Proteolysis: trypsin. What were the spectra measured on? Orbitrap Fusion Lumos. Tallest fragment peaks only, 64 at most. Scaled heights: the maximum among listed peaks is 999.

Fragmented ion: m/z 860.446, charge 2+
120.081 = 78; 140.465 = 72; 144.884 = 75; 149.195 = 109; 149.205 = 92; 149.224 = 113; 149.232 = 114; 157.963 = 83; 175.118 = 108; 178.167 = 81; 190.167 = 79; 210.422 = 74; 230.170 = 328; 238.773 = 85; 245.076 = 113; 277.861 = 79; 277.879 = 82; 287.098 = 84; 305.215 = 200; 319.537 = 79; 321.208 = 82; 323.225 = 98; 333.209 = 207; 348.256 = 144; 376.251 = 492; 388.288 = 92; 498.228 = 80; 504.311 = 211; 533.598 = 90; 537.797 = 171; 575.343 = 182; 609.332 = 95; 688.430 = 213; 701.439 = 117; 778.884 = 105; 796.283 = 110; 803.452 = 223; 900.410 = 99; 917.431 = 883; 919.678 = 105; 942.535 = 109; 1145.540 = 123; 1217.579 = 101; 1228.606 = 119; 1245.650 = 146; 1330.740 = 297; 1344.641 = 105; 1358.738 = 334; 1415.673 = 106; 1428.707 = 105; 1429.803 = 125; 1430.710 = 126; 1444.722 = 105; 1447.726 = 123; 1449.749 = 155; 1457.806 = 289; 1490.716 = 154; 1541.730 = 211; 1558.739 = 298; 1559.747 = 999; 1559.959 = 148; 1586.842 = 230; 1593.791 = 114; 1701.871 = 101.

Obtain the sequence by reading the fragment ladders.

Precursor at m/z 860.446 and 2+, hence neutral mass 1718.877 Da.

The y-ion series, read from the C-terminus, with a start of 19.018 (water plus a proton):
y ion 917.431: +898.413 = an open gap
y ion 1145.540: +228.109 = possibly D + L/I, or E + V, or M + P (order not shown)
y ion 1344.641: +199.101 = possibly A + Q (order not shown)
What remains between the final y ion and the whole peptide (MH+)? 375.24 = A with the terminal +304.21

The b-ion series, read from the N-terminus, with a start of 1.007 (one proton):
b1 376.251: +375.244 = A with the terminal +304.21
b2 504.311: +128.060 = Q
b3 575.343: +71.032 = A
b4 688.430: +113.087 = L/I
b5 803.452: +115.022 = D
b ion 1245.650: +442.198 = an open gap
b ion 1358.738: +113.088 = L/I
b ion 1457.806: +99.068 = V
b ion 1586.842: +129.036 = E
Between the last b ion and the whole peptide (MH+ - H2O): 115.03 = D

Result: [+304.2071]-AQALD<gap 442.198>LVED, incomplete where a mass is shown. I and L are not distinguished.

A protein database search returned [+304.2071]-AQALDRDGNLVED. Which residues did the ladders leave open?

442.198 Da is RDGN, whose residues add up to 442.192.
Total: 1718.876 Da calculated, 1718.877 Da from the precursor.

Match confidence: confident, 99%
Identified fragments:
245.076 y2-18
287.098 int(DGN)
305.215 intact tag
348.256 a1
376.251 b1
504.311 b2
537.797 b7^2+
575.343 b3
688.430 b4
803.452 b5
900.410 y8-17
917.431 y8
942.535 b6-17
1145.540 y10
1245.650 b9
1330.740 a10
1344.641 y12
1358.738 b10
1429.803 a11
1457.806 b11
1586.842 b12